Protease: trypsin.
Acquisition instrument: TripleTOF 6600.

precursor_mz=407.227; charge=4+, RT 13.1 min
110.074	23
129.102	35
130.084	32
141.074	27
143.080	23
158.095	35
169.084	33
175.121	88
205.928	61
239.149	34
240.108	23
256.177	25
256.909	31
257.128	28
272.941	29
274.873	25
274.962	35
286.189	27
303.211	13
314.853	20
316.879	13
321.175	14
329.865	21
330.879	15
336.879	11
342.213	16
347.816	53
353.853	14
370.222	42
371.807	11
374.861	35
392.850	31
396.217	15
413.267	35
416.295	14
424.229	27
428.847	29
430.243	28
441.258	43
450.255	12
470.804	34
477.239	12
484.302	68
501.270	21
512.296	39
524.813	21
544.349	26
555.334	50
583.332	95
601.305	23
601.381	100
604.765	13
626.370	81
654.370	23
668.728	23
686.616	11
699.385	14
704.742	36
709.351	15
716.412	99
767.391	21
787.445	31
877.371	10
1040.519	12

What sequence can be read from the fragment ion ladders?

In neutral form, the 4+ precursor at m/z 407.227 has a mass of 1624.879 Da.

Beginning at water plus a proton (19.018), read the y ions from the C-terminus:
y1 175.121: +156.103 = R
y2 303.211: +128.090 = K
y3 416.295: +113.084 = L/I
y(n) 544.349: +128.054 = possibly Q, or A + G (order not shown)
y(n) 601.381: +57.032 = G
y(n) 716.412: +115.031 = D
y(n) 787.445: +71.033 = A
Spacing between the final y ion and MH+: 838.44 = a gap that this step does not resolve

With a proton (1.007) as the starting point, the b ladder from the N-terminus reads:
b2 256.177: +255.170 = possibly R + V (order not shown)
b3 370.222: +114.045 = N
b4 441.258: +71.036 = A
b5 512.296: +71.038 = A
b6 583.332: +71.036 = A
b7 654.370: +71.038 = A

The complement of y 787.445 lies 185.08 from b 654.370: possibly A + N, or G + Q (order not shown)

Result: [gap 255.170]NAAAA[gap 185.08]ADG[gap 128.054]LKR, incomplete where a mass is shown. Mass does not tell L from I, so L stands for either.

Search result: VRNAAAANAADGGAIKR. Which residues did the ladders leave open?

255.170 Da is VR, whose residues add up to 255.170.
185.08 Da is NA, whose residues add up to 185.080.
128.054 Da is GA, whose residues add up to 128.059.
Its calculated mass is 1624.876 Da, and the precursor gives 1624.879.

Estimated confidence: high, 99%
Fragment assignments: {"y6": 601.381, "y7": 716.412, "b6": 583.332, "y1": 175.121, "a5": 484.302, "a6": 555.334, "b4": 441.258, "b3": 370.222, "b5": 512.296, "y1-17": 158.095, "b2-17": 239.149, "y8": 787.445, "int(NAA)": 257.128, "b4-17": 424.229, "y2-17": 286.189, "y5": 544.349, "b2": 256.177, "b7": 654.370, "y3": 416.295, "y7-17": 699.385, "y2": 303.211}